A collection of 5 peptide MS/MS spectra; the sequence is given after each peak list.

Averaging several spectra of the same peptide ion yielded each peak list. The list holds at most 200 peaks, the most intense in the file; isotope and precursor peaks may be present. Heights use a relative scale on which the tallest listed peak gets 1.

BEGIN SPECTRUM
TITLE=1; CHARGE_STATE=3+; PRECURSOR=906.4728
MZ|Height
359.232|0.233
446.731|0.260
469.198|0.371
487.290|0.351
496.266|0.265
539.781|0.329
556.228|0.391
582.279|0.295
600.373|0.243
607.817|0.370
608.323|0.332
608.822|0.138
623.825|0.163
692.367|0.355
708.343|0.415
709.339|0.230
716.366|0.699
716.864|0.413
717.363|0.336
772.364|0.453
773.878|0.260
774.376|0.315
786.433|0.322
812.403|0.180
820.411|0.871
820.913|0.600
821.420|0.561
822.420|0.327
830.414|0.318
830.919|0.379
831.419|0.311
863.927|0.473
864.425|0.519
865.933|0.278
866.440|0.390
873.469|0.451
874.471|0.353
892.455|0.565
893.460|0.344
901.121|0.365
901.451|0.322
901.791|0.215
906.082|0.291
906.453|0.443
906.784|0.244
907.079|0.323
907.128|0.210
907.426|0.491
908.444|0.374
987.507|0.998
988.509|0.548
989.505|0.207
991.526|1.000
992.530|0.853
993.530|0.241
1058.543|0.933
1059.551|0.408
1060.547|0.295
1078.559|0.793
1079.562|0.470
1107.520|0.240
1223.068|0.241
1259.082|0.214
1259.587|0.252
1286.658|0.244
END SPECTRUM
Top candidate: HPSC[+57.0215]IILAVSPANADLANSDALQLAR (near certain, 99%)
Elemental formula: C116H193N35O38S
Fragment ions: y_3 359.232; y_4 487.290; y_5 600.373; y_7 786.433; y_8 873.469; y_9 987.507; y_10 1058.543; y_12 1286.658; y_16^2 820.411; y_17^2 863.927; b_6 708.343; b_8 892.455; b_8^2 446.731; b_9 991.526; b_9^2 496.266; b_10 1078.559; b_10^2 539.781; b_12^2 623.825; b_14^2 716.366; b_15^2 773.878; b_16^2 830.414; b_17^2 865.933; b_22-NH3^2 1107.520; precursor^3 906.453; int. PANAD 469.198; int. PANADL 582.279; b_6 13C 709.339; b_14^2 13C 716.864; b_14^2 13C2 717.363; b_15^2 13C 774.376; y_16^2 13C 820.913; y_16^2 13C2 821.420; b_16^2 13C 830.919; b_16^2 13C2 831.419; y_17^2 13C 864.425; b_17^2 13C 866.440; y_8 13C 874.471; b_8 13C 893.460; precursor^3 13C 906.784; precursor^3 13C2 907.128; y_9 13C 988.509; y_9 13C2 989.505; b_9 13C 992.530; b_9 13C2 993.530; y_10 13C 1059.551; y_10 13C2 1060.547; b_10 13C 1079.562

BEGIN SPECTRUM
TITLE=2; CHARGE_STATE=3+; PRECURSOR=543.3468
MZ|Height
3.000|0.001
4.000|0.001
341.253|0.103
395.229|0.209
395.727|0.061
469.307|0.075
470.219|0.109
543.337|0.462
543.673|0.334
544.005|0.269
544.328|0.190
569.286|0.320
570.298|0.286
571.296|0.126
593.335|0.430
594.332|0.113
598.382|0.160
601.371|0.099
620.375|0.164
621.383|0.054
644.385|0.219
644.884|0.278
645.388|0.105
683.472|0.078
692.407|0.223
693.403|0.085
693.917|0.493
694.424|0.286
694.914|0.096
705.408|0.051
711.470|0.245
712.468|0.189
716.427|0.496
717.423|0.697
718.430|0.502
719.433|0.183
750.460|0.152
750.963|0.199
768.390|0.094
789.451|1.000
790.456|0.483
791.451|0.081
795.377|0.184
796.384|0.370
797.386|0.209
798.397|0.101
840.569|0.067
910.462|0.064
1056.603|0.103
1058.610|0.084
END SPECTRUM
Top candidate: KLVSLGIKPVFLTGR (near certain, 99%)
Elemental formula: C77H134N20O18
Fragment ions: y_5 593.335; y_6 692.407; y_7 789.451; y_7^2 395.229; y_12^2 644.385; y_13^2 693.917; y_14^2 750.460; b_3 341.253; b_6 598.382; b_7 711.470; a_7 683.472; precursor^3 543.337; y_7^2 13C 395.727; precursor^3 13C 543.673; precursor^3 13C2 544.005; y_5 13C 594.332; y_12^2 13C 644.884; y_12^2 13C2 645.388; y_6 13C 693.403; y_13^2 13C 694.424; y_13^2 13C2 694.914; b_7 13C 712.468; y_14^2 13C 750.963; y_7 13C 790.456; y_7 13C2 791.451

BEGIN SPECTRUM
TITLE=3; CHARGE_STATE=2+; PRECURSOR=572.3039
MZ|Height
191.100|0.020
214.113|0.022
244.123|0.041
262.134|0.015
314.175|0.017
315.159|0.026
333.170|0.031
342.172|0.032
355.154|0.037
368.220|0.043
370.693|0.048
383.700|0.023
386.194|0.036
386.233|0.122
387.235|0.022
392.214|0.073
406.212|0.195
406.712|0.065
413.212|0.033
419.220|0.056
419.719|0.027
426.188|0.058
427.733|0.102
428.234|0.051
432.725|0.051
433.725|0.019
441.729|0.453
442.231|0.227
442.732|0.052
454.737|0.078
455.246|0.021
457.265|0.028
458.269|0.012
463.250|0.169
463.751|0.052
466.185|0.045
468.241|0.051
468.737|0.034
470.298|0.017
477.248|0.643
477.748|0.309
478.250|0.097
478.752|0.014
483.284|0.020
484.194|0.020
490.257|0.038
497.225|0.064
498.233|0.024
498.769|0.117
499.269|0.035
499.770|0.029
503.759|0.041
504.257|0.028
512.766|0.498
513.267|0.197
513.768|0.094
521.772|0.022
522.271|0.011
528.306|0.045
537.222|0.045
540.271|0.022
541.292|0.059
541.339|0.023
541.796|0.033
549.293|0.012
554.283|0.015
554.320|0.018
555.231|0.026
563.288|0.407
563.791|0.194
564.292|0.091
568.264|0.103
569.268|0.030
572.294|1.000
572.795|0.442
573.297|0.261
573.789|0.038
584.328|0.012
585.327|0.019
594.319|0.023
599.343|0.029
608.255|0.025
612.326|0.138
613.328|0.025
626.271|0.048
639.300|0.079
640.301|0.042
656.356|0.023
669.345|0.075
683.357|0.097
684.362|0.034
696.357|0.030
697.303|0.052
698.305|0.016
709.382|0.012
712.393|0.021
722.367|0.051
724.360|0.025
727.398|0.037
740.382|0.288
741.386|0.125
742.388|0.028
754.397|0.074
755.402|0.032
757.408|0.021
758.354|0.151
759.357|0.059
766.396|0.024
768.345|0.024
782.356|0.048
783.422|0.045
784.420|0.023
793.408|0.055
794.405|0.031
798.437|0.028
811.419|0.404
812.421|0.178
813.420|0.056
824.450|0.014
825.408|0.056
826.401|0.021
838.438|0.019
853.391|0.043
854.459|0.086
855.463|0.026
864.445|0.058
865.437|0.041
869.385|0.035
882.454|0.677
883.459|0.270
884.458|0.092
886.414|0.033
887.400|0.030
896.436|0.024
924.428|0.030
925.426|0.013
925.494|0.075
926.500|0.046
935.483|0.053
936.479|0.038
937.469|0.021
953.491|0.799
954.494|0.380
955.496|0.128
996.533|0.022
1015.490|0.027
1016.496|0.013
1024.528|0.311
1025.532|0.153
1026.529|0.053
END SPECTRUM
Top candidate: KKEPEGAAAAAT (near certain, 99%)
Elemental formula: C48H82N14O18
Fragment ions: y_2 191.100; y_3 262.134; y_4 333.170; y_9 758.354; y_10 887.400; y_11 1015.490; b_3 386.233; b_4 483.284; b_5 612.326; b_6 669.345; b_7 740.382; b_7^2 370.693; b_8 811.419; b_8^2 406.212; b_9 882.454; b_9^2 441.729; b_10 953.491; b_10^2 477.248; b_11 1024.528; b_11^2 512.766; y_3-H2O 244.123; y_4-H2O 315.159; y_5-H2O 386.194; y_10-H2O 869.385; b_3-H2O 368.220; b_5-H2O 594.319; b_7-H2O 722.367; b_8-H2O 793.408; b_9-H2O 864.445; b_9-NH3 865.437; b_9-H2O^2 432.725; b_10-H2O 935.483; b_10-H2O^2 468.241; b_10-NH3^2 468.737; b_11-H2O^2 503.759; a_5 584.328; a_7 712.393; a_8 783.422; a_9 854.459; a_10 925.494; a_11 996.533; precursor-H2O^2 563.288; precursor^2 572.294; int. AAA 214.113; int. PEGA 355.154; int. PEGAA 426.188; int. PEGAAA 497.225; b_3 13C 387.235; b_8^2 13C 406.712; b_9^2 13C 442.231; b_9^2 13C2 442.732; b_10^2 13C 477.748; b_10^2 13C2 478.250; b_10^2 13C3 478.752; int. PEGAAA 13C 498.233; b_11-H2O^2 13C 504.257; b_11^2 13C 513.267; b_11^2 13C2 513.768; precursor-H2O^2 13C 563.791; precursor-H2O^2 13C2 564.292; precursor^2 13C 572.795; precursor^2 13C2 573.297; precursor^2 13C3 573.789; b_5 13C 613.328; b_7 13C 741.386; b_7 13C2 742.388; y_9 13C 759.357; a_8 13C 784.420; b_8-H2O 13C 794.405; b_8 13C 812.421; b_8 13C2 813.420; a_9 13C 855.463; b_9 13C 883.459; b_9 13C2 884.458; a_10 13C 926.500; b_10-H2O 13C 936.479; b_10-H2O 13C2 937.469; b_10 13C 954.494; b_10 13C2 955.496; y_11 13C 1016.496; b_11 13C 1025.532; b_11 13C2 1026.529

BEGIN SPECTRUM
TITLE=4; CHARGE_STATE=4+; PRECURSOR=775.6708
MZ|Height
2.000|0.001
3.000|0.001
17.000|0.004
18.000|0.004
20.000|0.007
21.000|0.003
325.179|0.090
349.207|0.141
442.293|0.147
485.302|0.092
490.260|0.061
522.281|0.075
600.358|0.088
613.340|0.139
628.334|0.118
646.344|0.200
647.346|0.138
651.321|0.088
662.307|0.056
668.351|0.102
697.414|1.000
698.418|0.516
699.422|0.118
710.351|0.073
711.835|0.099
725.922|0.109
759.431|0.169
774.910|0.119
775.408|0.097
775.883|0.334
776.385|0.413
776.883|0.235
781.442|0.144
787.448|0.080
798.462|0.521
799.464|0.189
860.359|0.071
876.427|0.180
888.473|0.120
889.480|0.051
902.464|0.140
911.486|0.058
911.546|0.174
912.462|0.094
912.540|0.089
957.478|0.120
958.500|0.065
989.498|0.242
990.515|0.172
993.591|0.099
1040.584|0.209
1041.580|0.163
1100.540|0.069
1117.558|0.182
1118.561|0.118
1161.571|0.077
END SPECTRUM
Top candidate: ILFGGSAIESEGNFVQPTIVEITPSAPVVK (very likely, 90%)
Elemental formula: C142H227N33O44
Fragment ions: y_4 442.293; y_6 600.358; y_7 697.414; y_7^2 349.207; y_8 798.462; y_9 911.546; y_10 1040.584; y_14^2 725.922; b_7 646.344; b_8 759.431; b_9 888.473; b_12 1161.571; y_8-NH3 781.442; b_7-H2O 628.334; b_10-H2O 957.478; int. VQP 325.179; b_7 13C 647.346; y_7 13C 698.418; y_7 13C2 699.422; y_8 13C 799.464; b_9 13C 889.480; y_9 13C 912.540; y_10 13C 1041.580

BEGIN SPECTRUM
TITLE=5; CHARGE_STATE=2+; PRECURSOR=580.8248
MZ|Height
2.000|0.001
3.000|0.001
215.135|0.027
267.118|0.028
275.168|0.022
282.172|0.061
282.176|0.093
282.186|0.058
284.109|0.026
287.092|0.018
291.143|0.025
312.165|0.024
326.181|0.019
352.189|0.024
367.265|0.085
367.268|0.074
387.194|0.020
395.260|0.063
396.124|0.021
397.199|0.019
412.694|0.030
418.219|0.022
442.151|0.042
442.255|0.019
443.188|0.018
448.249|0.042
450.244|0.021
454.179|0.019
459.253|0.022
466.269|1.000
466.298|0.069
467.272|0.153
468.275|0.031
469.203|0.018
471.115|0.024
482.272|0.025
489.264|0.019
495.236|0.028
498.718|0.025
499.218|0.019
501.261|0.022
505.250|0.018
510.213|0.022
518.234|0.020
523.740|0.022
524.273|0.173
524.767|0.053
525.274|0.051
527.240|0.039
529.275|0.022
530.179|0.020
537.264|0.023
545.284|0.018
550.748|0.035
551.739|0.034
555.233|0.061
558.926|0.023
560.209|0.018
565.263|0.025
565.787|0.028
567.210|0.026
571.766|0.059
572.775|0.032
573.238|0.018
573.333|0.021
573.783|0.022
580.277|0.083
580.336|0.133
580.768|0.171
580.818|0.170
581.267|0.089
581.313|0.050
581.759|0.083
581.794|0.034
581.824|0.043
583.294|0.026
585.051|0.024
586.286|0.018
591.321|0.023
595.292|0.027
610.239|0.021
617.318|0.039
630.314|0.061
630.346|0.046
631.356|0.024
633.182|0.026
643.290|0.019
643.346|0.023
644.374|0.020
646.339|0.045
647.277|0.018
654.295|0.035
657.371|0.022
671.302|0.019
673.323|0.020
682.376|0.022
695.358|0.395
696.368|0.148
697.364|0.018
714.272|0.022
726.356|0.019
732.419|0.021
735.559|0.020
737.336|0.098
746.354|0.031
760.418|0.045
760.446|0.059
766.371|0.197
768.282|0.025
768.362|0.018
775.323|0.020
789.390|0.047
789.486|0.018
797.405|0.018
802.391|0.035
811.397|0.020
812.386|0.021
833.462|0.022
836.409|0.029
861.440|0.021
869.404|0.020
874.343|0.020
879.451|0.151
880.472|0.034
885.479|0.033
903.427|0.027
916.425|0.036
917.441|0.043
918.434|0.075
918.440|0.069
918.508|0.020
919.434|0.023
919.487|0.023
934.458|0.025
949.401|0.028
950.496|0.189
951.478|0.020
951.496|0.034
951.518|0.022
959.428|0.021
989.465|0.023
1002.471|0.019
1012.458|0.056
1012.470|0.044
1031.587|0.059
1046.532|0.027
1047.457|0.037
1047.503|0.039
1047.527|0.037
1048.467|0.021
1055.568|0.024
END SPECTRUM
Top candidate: IPAIAGGDPPPR (near certain, 99%)
Elemental formula: C52H85N15O15
Fragment ions: y_4 466.269; y_8 766.371; y_9 879.451; y_10 950.496; y_11 1047.527; y_11^2 524.273; b_3 282.176; b_4 395.260; b_5 466.298; b_8 695.358; y_3-NH3 352.189; y_9-H2O 861.440; a_4 367.265; precursor^2 580.818; y_4 13C 467.272; y_4 13C2 468.275; y_11^2 13C 524.767; y_11^2 13C2 525.274; precursor^2 13C 581.313; precursor^2 13C2 581.824; b_8 13C 696.368; b_8 13C2 697.364; y_10 13C 951.496

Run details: This sample is of Zea mays origin. The peptide ions were fragmented by CID.